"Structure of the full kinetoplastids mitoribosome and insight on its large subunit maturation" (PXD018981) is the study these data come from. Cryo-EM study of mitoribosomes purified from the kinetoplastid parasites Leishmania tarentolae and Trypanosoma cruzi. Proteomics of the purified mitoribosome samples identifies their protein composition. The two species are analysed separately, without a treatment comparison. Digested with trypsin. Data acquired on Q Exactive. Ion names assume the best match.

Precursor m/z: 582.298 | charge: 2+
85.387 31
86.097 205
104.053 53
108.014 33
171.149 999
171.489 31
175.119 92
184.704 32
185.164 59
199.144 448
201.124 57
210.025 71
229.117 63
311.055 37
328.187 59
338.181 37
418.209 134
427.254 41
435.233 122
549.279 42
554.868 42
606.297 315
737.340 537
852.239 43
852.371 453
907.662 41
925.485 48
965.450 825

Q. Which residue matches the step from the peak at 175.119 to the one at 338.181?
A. gap=163.062; residue=tyrosine (Y); residue mass=163.063

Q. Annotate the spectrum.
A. 175.12: y1+ +R; 338.18: y2+ +Y; 435.23: y3+ +P; 549.28: y4+ +N; 606.30: y5+ +G; 737.34: y6+ +M; 852.37: y7+ +D; 965.45: y8+ +L; 199.14: b2+ +VV; 427.25: b4+ +LD; 418.21: y3-NH3+; 171.15: a2+; 201.12: int LD-CO; 229.12: int LD; 328.19: int VLD; 86.10: Imm-L/I; 104.05: Imm-M

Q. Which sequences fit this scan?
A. VVLDMGNPYR
Assignment confidence: 99%

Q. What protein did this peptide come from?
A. Uncharacterized protein (C3747_28g79, A0A2V2X490, Trypanosoma cruzi), residues 386 to 395; the same sequence is also encoded elsewhere (other genes: 2).

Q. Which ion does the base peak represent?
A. The peak at m/z 171.149 belongs to a2+, i.e. the first 2 residues (VV), charge 1+, minus CO.

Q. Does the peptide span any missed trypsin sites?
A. No.

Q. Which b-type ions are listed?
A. b2 and b4.